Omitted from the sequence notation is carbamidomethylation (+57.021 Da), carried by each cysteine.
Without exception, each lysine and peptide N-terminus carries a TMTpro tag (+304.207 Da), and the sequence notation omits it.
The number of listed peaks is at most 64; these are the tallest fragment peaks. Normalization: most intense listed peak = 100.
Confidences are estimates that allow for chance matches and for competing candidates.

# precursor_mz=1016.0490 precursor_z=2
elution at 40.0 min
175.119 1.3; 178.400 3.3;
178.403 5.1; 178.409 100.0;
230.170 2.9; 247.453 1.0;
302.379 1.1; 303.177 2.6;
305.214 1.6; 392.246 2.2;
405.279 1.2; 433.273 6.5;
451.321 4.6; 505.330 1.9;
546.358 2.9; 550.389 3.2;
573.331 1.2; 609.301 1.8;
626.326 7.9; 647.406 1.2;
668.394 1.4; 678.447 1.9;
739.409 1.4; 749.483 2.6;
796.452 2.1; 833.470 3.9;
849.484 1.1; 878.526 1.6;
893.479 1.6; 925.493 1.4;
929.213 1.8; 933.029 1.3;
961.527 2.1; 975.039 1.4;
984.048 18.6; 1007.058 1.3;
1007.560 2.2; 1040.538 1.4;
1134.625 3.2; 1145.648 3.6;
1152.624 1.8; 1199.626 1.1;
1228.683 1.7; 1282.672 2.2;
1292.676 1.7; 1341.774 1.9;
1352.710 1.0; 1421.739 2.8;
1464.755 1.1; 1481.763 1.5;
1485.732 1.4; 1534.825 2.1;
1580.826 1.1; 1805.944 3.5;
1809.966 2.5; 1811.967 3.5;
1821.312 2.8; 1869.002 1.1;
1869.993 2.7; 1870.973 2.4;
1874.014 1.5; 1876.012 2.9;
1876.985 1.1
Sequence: QLTADQIAM[Oxidation]LPPEQR (99%)
Modifications: oxidation on M9; Error: +2.1 ppm; Bonds covered: 10 of 14; Precursor neutral mass: 2030.083 Da; Order taken from the database: A4-D5, I7-A8, P11-E13
Interpreted peaks:
175.119  y1
303.177  y2
305.214  whole tag
405.279  a1
433.273  b1
546.358  b2
609.301  y5-NH3
626.326  y5
647.406  b3
739.409  y6
833.470  b5
893.479  y8-CH4SO
961.527  b6
984.048  precursor-CH4SO 2+
1134.625  y10-CH4SO
1145.648  b8
1228.683  b9-CH4SO
1292.676  b9
1341.774  b10-CH4SO
1421.739  y13-CH4SO
1485.732  y13
1534.825  y14-CH4SO

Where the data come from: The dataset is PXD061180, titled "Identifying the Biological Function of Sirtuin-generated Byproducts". Source organism: Homo sapiens. The digest was prepared with trypsin. Which instrument and fragmentation? Orbitrap Fusion Lumos and HCD.